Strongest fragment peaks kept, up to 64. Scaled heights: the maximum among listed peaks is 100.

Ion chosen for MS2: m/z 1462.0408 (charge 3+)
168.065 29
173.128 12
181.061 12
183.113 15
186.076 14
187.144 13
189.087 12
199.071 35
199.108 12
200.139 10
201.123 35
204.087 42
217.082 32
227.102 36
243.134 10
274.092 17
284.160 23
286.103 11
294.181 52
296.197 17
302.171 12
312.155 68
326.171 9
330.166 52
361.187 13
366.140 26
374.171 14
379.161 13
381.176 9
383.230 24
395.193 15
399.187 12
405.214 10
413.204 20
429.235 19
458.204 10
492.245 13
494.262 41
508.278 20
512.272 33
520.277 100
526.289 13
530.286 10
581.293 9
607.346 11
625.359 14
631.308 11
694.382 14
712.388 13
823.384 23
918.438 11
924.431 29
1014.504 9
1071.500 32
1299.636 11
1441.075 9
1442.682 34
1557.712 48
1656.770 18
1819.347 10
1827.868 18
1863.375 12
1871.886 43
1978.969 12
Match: ESIVTLSPSGFSTNNLIYKWDLFDVN(deam)GSNIFTSSEPEFK
Certainty: very likely, 90%
Matched intensity: 59% | Protein match: PKD domain containing protein (Fjoh_0603, A5FMD3) | Position in protein: 242-280 | Organism: Flavobacterium johnsoniae
Ion assignments: int. SI-CO (173.128), int. SI-H2O (183.113), a2 (189.087), b2-H2O (199.071), int. EP-CO (199.108), int. SI (201.123), b2 (217.082), int. EP (227.102), y2 (294.181), a3 (302.171), b3-H2O (312.155), b3 (330.166), int. PEF (374.171), int. SGFS (379.161), y3-H2O (405.214), b4 (429.235), b5-H2O (512.272), y4 (520.277), b5 (530.286), b6-H2O (625.359), y5-H2O (631.308), b7-H2O (712.388), y7 (823.384), y8 (924.431), y9 (1071.500), y13 (1442.682), y14 (1557.712), y15 (1656.770), y32-NH3++ (1819.347), y32++ (1827.868)

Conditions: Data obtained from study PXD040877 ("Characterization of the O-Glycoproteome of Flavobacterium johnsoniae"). The biological source of the sample is Flavobacterium johnsoniae UW101. Sample details: strain: UW101; extract: SDS-PAGE gel bands, trypsin digest. Protease for the digest: trypsin. What were the spectra measured on? Orbitrap Fusion Lumos.